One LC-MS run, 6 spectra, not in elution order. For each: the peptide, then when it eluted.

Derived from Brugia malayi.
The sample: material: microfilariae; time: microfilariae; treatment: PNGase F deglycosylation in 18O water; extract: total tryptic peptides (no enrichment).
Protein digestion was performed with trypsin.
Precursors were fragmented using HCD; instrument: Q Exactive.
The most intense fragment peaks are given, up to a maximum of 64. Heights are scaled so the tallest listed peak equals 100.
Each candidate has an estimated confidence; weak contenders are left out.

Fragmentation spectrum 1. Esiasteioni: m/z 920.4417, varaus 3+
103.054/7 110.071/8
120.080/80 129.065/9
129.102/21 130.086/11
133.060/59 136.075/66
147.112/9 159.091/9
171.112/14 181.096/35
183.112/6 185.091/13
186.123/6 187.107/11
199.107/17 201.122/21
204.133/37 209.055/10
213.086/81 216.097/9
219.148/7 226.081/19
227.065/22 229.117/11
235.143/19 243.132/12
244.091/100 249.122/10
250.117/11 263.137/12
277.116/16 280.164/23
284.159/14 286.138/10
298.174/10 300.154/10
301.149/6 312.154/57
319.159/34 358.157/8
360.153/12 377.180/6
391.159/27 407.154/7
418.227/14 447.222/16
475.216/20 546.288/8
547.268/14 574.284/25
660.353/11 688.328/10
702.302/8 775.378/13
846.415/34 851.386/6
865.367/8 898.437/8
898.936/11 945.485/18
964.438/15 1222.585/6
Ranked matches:
1. DQFPDVYVPTVFENYVADIEVDGK [0.99]
Peak annotations: 147.112 [y1]; 204.133 [y2]; 319.159 [y3]; 418.227 [y4]; 547.268 [y5]; 660.353 [y6]; 775.378 [y7]; 846.415 [y8]; 945.485 [y9]; 1222.585 [y11]; 898.437 [y16²⁺]; 244.091 [b2]; 391.159 [b3]; 702.302 [b6]; 865.367 [b7]; 964.438 [b8]; 129.102 [y1-H2O]; 130.086 [y1-NH3]; 186.123 [y2-H2O]; 187.107 [y2-NH3]; 301.149 [y3-H2O]; 226.081 [b2-H2O]; 227.065 [b2-NH3]; 216.097 [a2]; 171.112 [int VA]; 181.096 [int PT-H2O]; 183.112 [int TV-H2O]; 185.091 [int PD-CO]; 199.107 [int PT]; 201.122 [int TV]; 213.086 [int PD]; 229.117 [int DI]; 235.143 [int VY-CO]; 243.132 [int IE]; 249.122 [int FE-CO]; 263.137 [int VY]; 277.116 [int FE]; 280.164 [int VPT-H2O]; 286.138 [int VAD]; 298.174 [int VPT]; 300.154 [int ADI]; 312.154 [int PDV]; 358.157 [int DIE]; 360.153 [int FPD]; 377.180 [int NYV]; 407.154 [int ENY]; 475.216 [int PDVY]; 574.284 [int PDVYV]; 688.328 [int PTVFEN]; 120.080 [immonium F]; 136.075 [immonium Y]; 898.936 [y16²⁺ isotope]
Retention time: 151.8 min

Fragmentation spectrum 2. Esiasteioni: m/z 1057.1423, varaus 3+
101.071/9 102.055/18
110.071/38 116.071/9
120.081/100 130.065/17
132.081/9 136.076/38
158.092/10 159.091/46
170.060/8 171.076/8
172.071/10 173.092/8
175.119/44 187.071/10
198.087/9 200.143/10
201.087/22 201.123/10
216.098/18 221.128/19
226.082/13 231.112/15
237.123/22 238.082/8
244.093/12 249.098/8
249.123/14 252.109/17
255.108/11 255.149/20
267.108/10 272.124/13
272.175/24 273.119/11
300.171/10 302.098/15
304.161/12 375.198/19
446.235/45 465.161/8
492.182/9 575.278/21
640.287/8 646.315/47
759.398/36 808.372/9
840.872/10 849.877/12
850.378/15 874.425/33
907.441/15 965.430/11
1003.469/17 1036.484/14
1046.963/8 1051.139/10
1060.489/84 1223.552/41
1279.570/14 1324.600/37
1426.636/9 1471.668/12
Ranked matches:
1. WLQEHNVENEFGNTFTYGEDIAEAAER [0.99]
Peak annotations: 175.119 [y1]; 304.161 [y2]; 375.198 [y3]; 446.235 [y4]; 575.278 [y5]; 646.315 [y6]; 759.398 [y7]; 874.425 [y8]; 1003.469 [y9]; 1060.489 [y10]; 1223.552 [y11]; 1324.600 [y12]; 1471.668 [y13]; 300.171 [b2]; 808.372 [b6]; 907.441 [b7]; 1036.484 [b8]; 1279.570 [b10]; 640.287 [b10²⁺]; 1426.636 [b11]; 849.877 [b14²⁺]; 158.092 [y1-NH3]; 840.872 [b14-H2O²⁺]; 965.430 [b16-NH3²⁺]; 1046.963 [b17-NH3²⁺]; 272.175 [a2]; 1051.139 [precursor-H2O³⁺]; 172.071 [int GN]; 173.092 [int AE-CO]; 187.071 [int GE]; 198.087 [int NT-H2O]; 201.087 [int AE]; 216.098 [int NT]; 221.128 [int TF-CO]; 226.082 [int EN-H2O]; 231.112 [int TF-H2O]; 244.093 [int EN]; 249.098 [int EH-H2O]; 249.123 [int TF]; 252.109 [int HN]; 255.108 [int GNT-H2O]; 267.108 [int EH]; 272.124 [int AEA]; 273.119 [int GNT]; 302.098 [int GED]; 465.161 [int YGED]; 101.071 [immonium Q]; 102.055 [immonium E]; 110.071 [immonium H]; 120.081 [immonium F]; 136.076 [immonium Y]; 159.091 [immonium W]; 850.378 [b14²⁺ isotope]
Retention time: 137.7 min

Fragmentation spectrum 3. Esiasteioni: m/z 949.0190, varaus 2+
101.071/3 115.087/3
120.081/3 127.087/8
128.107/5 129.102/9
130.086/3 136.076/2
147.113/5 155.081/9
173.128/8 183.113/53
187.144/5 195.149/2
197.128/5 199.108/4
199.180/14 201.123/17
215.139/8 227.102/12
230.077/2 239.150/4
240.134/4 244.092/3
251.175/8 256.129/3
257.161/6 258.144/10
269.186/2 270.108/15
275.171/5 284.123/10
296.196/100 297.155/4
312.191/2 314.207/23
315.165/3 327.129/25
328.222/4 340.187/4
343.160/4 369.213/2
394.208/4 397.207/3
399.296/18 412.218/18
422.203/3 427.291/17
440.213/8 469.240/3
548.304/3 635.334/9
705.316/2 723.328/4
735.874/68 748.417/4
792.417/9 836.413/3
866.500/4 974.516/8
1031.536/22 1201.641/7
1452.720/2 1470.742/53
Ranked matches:
1. VTLIPGDGIGPEISSSVQK [0.99]
Peak annotations: 147.113 [y1]; 275.171 [y2]; 548.304 [y5]; 635.334 [y6]; 748.417 [y7]; 974.516 [y9]; 1031.536 [y10]; 1201.641 [y12]; 1470.742 [y15]; 735.874 [y15²⁺]; 792.417 [y16²⁺]; 201.123 [b2]; 314.207 [b3]; 427.291 [b4]; 866.500 [b9]; 129.102 [y1-H2O]; 130.086 [y1-NH3]; 257.161 [y2-H2O]; 258.144 [y2-NH3]; 1452.720 [y15-H2O]; 183.113 [b2-H2O]; 296.196 [b3-H2O]; 173.128 [a2]; 399.296 [a4]; 127.087 [int PG-CO]; 155.081 [int PG]; 187.144 [int TL-CO]; 197.128 [int TL-H2O]; 199.108 [int PE-CO]; 215.139 [int TL]; 227.102 [int PE]; 230.077 [int GDG]; 270.108 [int PGD]; 284.123 [int GPE]; 297.155 [int SVQ-H2O]; 315.165 [int SVQ]; 327.129 [int PGDG]; 328.222 [int TLI]; 340.187 [int PEI]; 343.160 [int GDGI]; 397.207 [int IGPE]; 440.213 [int PGDGI]; 101.071 [immonium Q]
Retention time: 85.0 min

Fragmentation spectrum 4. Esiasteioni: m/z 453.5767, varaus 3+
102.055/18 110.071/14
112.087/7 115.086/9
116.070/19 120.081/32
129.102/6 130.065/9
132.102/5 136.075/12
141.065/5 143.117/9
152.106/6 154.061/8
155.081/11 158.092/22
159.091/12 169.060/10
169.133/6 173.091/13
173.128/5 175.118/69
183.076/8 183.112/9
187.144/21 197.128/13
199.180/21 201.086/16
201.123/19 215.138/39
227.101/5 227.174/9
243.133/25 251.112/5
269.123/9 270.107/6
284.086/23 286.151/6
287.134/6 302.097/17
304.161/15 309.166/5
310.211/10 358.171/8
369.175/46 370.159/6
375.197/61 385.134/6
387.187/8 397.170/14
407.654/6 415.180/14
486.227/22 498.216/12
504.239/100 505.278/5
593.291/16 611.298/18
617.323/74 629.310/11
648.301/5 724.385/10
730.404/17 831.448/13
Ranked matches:
1. EGDILTLLEAER [0.99]
Peak annotations: 175.118 [y1]; 304.161 [y2]; 375.197 [y3]; 504.239 [y4]; 617.323 [y5]; 309.166 [y5²⁺]; 730.404 [y6]; 831.448 [y7]; 302.097 [b3]; 415.180 [b4]; 629.310 [b6]; 158.092 [y1-NH3]; 286.151 [y2-H2O]; 287.134 [y2-NH3]; 358.171 [y3-NH3]; 486.227 [y4-H2O]; 169.060 [b2-H2O]; 284.086 [b3-H2O]; 397.170 [b4-H2O]; 611.298 [b6-H2O]; 724.385 [b7-H2O]; 102.055 [a1]; 387.187 [a4]; 173.091 [int EA-CO]; 183.076 [int EA-H2O]; 187.144 [int LT-CO]; 197.128 [int LT-H2O]; 199.180 [int IL-CO]; 201.086 [int EA]; 215.138 [int LT]; 227.174 [int IL]; 243.133 [int LE]; 112.087 [immonium R-NH3]
Retention time: 101.6 min

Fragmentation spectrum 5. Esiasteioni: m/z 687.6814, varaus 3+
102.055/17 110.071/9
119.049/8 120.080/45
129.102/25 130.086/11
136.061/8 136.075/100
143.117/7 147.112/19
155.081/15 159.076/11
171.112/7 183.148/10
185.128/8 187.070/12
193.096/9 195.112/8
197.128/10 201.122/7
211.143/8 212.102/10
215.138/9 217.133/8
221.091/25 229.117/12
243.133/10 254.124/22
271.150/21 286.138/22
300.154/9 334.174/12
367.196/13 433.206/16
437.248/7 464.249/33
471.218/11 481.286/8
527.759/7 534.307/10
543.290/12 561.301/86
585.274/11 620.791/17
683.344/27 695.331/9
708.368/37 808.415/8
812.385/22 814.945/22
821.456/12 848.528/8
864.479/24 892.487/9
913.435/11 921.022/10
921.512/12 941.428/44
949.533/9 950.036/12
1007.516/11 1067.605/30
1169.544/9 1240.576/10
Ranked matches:
1. NRPLSDEELDALFPPGYK [0.99]
Peak annotations: 147.112 [y1]; 367.196 [y3]; 464.249 [y4]; 561.301 [y5]; 708.368 [y6]; 821.456 [y7]; 892.487 [y8]; 1007.516 [y9]; 271.150 [b2]; 481.286 [b4]; 683.344 [b6]; 812.385 [b7]; 941.428 [b8]; 471.218 [b8²⁺]; 527.759 [b9²⁺]; 1169.544 [b10]; 585.274 [b10²⁺]; 1240.576 [b11]; 620.791 [b11²⁺]; 129.102 [y1-H2O]; 130.086 [y1-NH3]; 254.124 [b2-NH3]; 913.435 [a8]; 155.081 [int PG]; 159.076 [int DA-CO]; 183.148 [int PL-CO]; 185.128 [int AL]; 187.070 [int DA]; 193.096 [int GY-CO]; 195.112 [int PP]; 201.122 [int LS]; 211.143 [int PL]; 215.138 [int EL-CO]; 221.091 [int GY]; 229.117 [int LD]; 243.133 [int EL]; 300.154 [int LDA]; 102.055 [immonium E]; 120.080 [immonium F]; 136.075 [immonium Y]
Retention time: 88.7 min

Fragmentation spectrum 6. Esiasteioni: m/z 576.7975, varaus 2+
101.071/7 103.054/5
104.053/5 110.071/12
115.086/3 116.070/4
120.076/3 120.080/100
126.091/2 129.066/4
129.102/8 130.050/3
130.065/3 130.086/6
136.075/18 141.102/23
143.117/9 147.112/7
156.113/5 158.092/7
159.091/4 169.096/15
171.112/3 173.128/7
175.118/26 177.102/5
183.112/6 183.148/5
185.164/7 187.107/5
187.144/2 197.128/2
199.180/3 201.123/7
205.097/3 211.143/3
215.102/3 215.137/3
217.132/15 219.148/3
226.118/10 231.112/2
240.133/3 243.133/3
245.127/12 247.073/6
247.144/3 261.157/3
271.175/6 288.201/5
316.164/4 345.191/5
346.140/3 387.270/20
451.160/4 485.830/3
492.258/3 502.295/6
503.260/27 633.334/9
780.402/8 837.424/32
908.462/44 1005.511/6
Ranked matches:
1. FPAGFMDVIR [0.99]
Peak annotations: 175.118 [y1]; 288.201 [y2]; 387.270 [y3]; 502.295 [y4]; 633.334 [y5]; 780.402 [y6]; 837.424 [y7]; 908.462 [y8]; 1005.511 [y9]; 503.260 [y9²⁺]; 245.127 [b2]; 316.164 [b3]; 158.092 [y1-NH3]; 271.175 [y2-NH3]; 217.132 [a2]; 101.071 [int AG-CO]; 129.066 [int AG]; 141.102 [int PA-CO]; 169.096 [int PA]; 177.102 [int GF-CO]; 187.107 [int DV-CO]; 205.097 [int GF]; 215.102 [int DV]; 226.118 [int PAG]; 247.073 [int MD]; 346.140 [int MDV]; 451.160 [int GFMD]; 104.053 [immonium M]; 120.080 [immonium F]
Retention time: 101.8 min